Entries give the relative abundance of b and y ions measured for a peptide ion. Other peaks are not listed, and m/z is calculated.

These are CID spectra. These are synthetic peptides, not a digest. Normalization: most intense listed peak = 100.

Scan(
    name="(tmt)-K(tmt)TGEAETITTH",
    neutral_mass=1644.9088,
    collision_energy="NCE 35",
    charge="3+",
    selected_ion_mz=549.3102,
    peakList=[(156.077,7,"y1"),(257.124,11,"y2"),(344.742,2,"b2^2+"),(358.172,8,"y3"),(373.252,2,"b3^2+"),(386.695,2,"y7^2+"),(437.774,19,"b4^2+"),(451.217,1,"y8^2+"),(471.256,2,"y4"),(473.292,10,"b5^2+"),(479.727,2,"y9^2+"),(530.251,7,"y10^2+"),(537.813,83,"b6^2+"),(572.304,4,"y5"),(587.428,10,"b1"),(588.337,71,"b7^2+"),(644.879,85,"b8^2+"),(688.476,8,"b2"),(695.403,100,"b9^2+"),(701.346,3,"y6"),(745.497,45,"b3"),(772.384,3,"y7")]
)

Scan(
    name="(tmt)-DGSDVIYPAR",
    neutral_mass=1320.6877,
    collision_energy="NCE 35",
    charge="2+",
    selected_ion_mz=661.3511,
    peakList=[(343.209,10,"y3"),(345.197,15,"b1"),(402.219,3,"b2"),(489.251,12,"b3"),(506.272,14,"y4"),(604.278,100,"b4"),(619.356,8,"y5"),(703.346,22,"b5"),(718.425,95,"y6"),(816.430,42,"b6"),(833.452,4,"y7"),(920.484,3,"y8"),(977.505,24,"y9"),(979.493,38,"b7"),(1076.546,2,"b8"),(1147.583,13,"b9")]
)

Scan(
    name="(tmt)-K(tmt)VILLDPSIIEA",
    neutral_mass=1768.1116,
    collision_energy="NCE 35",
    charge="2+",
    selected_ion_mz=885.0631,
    peakList=[(570.891,100,"b6^2+"),(587.428,2,"b1"),(619.418,3,"b7^2+"),(629.350,12,"y6"),(662.934,24,"b8^2+"),(686.497,2,"b2"),(719.476,40,"b9^2+"),(744.377,2,"y7"),(776.018,47,"b10^2+"),(799.581,5,"b3"),(840.539,53,"b11^2+"),(912.665,5,"b4"),(1025.749,11,"b5"),(1140.776,47,"b6"),(1324.860,1,"b8"),(1437.944,3,"b9")]
)

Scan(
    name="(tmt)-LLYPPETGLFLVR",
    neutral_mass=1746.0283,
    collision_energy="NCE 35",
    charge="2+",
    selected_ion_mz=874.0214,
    peakList=[(343.254,18,"b1"),(456.338,38,"b2"),(564.824,3,"y10^2+"),(619.402,60,"b3"),(704.445,1,"y6"),(716.454,2,"b4"),(805.493,9,"y7"),(934.536,1,"y8"),(942.550,5,"b6"),(1031.588,7,"y9"),(1100.619,2,"b8"),(1128.641,100,"y10"),(1213.703,2,"b9"),(1291.704,25,"y11"),(1360.771,1,"b10"),(1404.789,16,"y12"),(1473.855,1,"b11"),(1572.924,3,"b12")]
)

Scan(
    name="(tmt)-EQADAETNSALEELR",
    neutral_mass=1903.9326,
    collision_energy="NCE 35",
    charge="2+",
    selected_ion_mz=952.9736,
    peakList=[(288.203,7,"y2"),(359.213,14,"b1"),(417.246,8,"y3"),(487.271,18,"b2"),(546.288,3,"y4"),(558.308,11,"b3"),(659.372,4,"y5"),(673.335,100,"b4"),(674.323,17,"y12^2+"),(730.409,6,"y6"),(744.373,15,"b5"),(817.441,8,"y7"),(873.415,29,"b6"),(931.484,14,"y8"),(974.463,6,"b7"),(1032.532,29,"y9"),(1088.506,8,"b8"),(1161.575,12,"y10"),(1175.538,6,"b9"),(1232.612,95,"y11"),(1246.575,10,"b10"),(1347.639,17,"y12"),(1359.659,8,"b11"),(1418.676,15,"y13"),(1488.702,12,"b12"),(1546.734,13,"y14"),(1617.744,17,"b13"),(1730.828,10,"b14")]
)

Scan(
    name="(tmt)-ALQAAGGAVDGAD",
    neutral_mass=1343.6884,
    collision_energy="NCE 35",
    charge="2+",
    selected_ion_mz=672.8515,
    peakList=[(205.082,1,"y2"),(262.103,1,"y3"),(301.207,4,"b1"),(377.130,48,"y4"),(414.291,4,"b2"),(476.199,30,"y5"),(542.350,12,"b3"),(547.236,5,"y6"),(604.257,8,"y7"),(613.387,16,"b4"),(661.279,18,"y8"),(684.424,27,"b5"),(732.316,8,"y9"),(741.446,12,"b6"),(798.467,12,"b7"),(803.353,8,"y10"),(869.504,52,"b8"),(931.412,4,"y11"),(968.573,100,"b9"),(1044.496,1,"y12"),(1083.600,1,"b10"),(1140.621,4,"b11")]
)

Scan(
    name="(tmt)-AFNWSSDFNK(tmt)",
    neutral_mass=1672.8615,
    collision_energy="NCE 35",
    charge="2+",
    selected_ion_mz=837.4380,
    peakList=[(301.207,13,"b1"),(376.276,16,"y1"),(420.227,6,"y5^2+"),(448.276,17,"b2"),(490.319,11,"y2"),(562.319,34,"b3"),(637.387,100,"y3"),(687.338,2,"y9^2+"),(748.398,25,"b4"),(752.414,11,"y4"),(839.446,8,"y5"),(922.462,6,"b6"),(926.478,43,"y6"),(1037.489,92,"b7"),(1112.557,23,"y7"),(1184.557,8,"b8"),(1226.600,21,"y8"),(1298.600,11,"b9"),(1373.669,19,"y9")]
)

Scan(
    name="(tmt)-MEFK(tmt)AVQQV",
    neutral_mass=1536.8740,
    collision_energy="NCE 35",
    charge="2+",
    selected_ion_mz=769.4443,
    peakList=[(361.211,5,"b1"),(374.203,1,"y3"),(490.253,13,"b2"),(497.793,12,"b4^2+"),(533.312,25,"b5^2+"),(582.846,38,"b6^2+"),(637.322,5,"b3"),(646.875,78,"b7^2+"),(710.905,100,"b8^2+"),(901.567,6,"y6"),(994.580,6,"b4"),(1048.635,13,"y7"),(1065.617,7,"b5"),(1164.685,17,"b6"),(1177.678,7,"y8"),(1292.744,6,"b7")]
)

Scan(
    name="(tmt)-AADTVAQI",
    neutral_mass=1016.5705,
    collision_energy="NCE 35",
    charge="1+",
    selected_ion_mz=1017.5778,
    peakList=[(301.207,3,"b1"),(372.244,5,"b2"),(487.271,63,"b3"),(588.319,42,"b4"),(687.387,74,"b5"),(758.425,77,"b6"),(886.483,100,"b7")]
)

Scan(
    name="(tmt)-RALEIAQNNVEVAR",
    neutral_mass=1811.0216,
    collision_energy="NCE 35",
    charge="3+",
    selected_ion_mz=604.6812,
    peakList=[(175.119,4,"y1"),(193.639,4,"b1^2+"),(229.158,8,"b2^2+"),(246.156,5,"y2"),(285.700,7,"b3^2+"),(344.193,3,"y6^2+"),(345.224,29,"y3"),(350.221,58,"b4^2+"),(386.271,3,"b1"),(406.763,28,"b5^2+"),(442.282,33,"b6^2+"),(457.308,6,"b2"),(465.244,2,"y8^2+"),(474.267,46,"y4"),(500.762,1,"y9^2+"),(506.311,47,"b7^2+"),(557.304,2,"y10^2+"),(563.333,35,"b8^2+"),(570.393,4,"b3"),(573.336,34,"y5"),(620.354,79,"b9^2+"),(621.826,12,"y11^2+"),(669.888,46,"b10^2+"),(687.378,33,"y6"),(699.435,19,"b4"),(713.886,1,"y13^2+"),(734.409,100,"b11^2+"),(783.944,48,"b12^2+"),(801.421,53,"y7"),(812.519,23,"b5"),(819.462,32,"b13^2+"),(883.556,22,"b6"),(929.480,19,"y8"),(1000.517,14,"y9"),(1011.615,10,"b7"),(1113.601,8,"y10"),(1125.658,2,"b8"),(1239.701,1,"b9")]
)

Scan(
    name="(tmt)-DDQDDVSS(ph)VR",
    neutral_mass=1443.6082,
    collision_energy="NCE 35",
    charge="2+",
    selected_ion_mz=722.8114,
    peakList=[(274.187,28,"y2"),(345.197,16,"b1"),(429.174,1,"y7^2+"),(441.186,4,"y3"),(460.224,46,"b2"),(493.203,1,"y8^2+"),(528.218,4,"y4"),(550.716,3,"y9^2+"),(588.283,8,"b3"),(627.286,35,"y5"),(703.310,58,"b4"),(742.313,22,"y6"),(818.337,100,"b5"),(857.340,4,"y7"),(917.405,20,"b6"),(985.399,4,"y8"),(1004.437,10,"b7"),(1100.426,8,"y9"),(1171.435,1,"b8"),(1270.504,2,"b9")]
)

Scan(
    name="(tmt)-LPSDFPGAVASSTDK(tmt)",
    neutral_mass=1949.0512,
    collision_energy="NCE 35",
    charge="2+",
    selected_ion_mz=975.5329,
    peakList=[(343.254,24,"b1"),(376.276,27,"y1"),(491.303,3,"y2"),(527.339,2,"b3"),(581.319,5,"y10^2+"),(592.350,4,"y3"),(642.366,100,"b4"),(654.854,3,"y11^2+"),(679.382,7,"y4"),(766.414,14,"y5"),(789.434,24,"b5"),(804.409,19,"y14^2+"),(837.452,23,"y6"),(886.487,1,"b6"),(936.520,11,"y7"),(943.509,14,"b7"),(1007.557,4,"y8"),(1014.546,8,"b8"),(1064.578,10,"y9"),(1113.614,8,"b9"),(1161.631,52,"y10"),(1184.651,5,"b10"),(1271.683,3,"b11"),(1308.700,76,"y11"),(1423.727,3,"y12"),(1459.763,1,"b13"),(1510.759,2,"y13"),(1574.790,22,"b14"),(1607.811,46,"y14")]
)

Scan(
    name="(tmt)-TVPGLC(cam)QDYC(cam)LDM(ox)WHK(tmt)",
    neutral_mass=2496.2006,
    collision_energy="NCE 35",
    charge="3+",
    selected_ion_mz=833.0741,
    peakList=[(257.171,8,"y2^2+"),(331.218,15,"b1"),(350.211,8,"y3^2+"),(376.276,69,"y1"),(423.728,23,"y4^2+"),(430.286,85,"b2"),(513.335,85,"y2"),(537.784,8,"y6^2+"),(584.361,8,"b4"),(617.799,15,"y7^2+"),(697.445,38,"b5"),(699.414,100,"y3"),(846.449,15,"y4"),(857.475,23,"b6"),(900.889,8,"y11^2+"),(961.476,31,"y5"),(985.534,15,"b7"),(1034.468,100,"y14^2+"),(1061.473,31,"b15^2+"),(1074.560,15,"y6"),(1084.002,8,"y15^2+"),(1100.561,69,"b8"),(1234.591,15,"y7"),(1263.624,31,"b9"),(1423.655,8,"b10"),(1536.739,8,"b11"),(1651.766,23,"b12")]
)

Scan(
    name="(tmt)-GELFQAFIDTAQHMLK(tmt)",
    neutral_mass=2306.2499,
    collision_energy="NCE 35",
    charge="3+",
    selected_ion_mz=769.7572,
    peakList=[(287.192,2,"b1"),(310.704,2,"y3^2+"),(376.276,100,"y1"),(379.233,25,"y4^2+"),(416.234,6,"b2"),(443.263,11,"y5^2+"),(478.781,7,"y6^2+"),(489.360,79,"y2"),(529.318,64,"b3"),(586.818,7,"y8^2+"),(620.400,82,"y3"),(643.360,6,"y9^2+"),(676.387,13,"b4"),(716.895,7,"y10^2+"),(752.413,52,"y11^2+"),(757.459,75,"y4"),(804.445,13,"b5"),(816.443,4,"y12^2+"),(844.436,60,"b13^2+"),(875.482,42,"b6"),(885.518,27,"y5"),(889.977,2,"y13^2+"),(909.956,22,"b14^2+"),(946.519,2,"y14^2+"),(956.555,15,"y6"),(966.498,29,"b15^2+"),(1022.551,30,"b7"),(1057.603,7,"y7"),(1135.635,20,"b8"),(1172.630,6,"y8"),(1250.662,30,"b9"),(1351.710,5,"b10"),(1422.747,6,"b11"),(1432.782,2,"y10"),(1503.819,1,"y11"),(1550.805,21,"b12"),(1631.878,1,"y12")]
)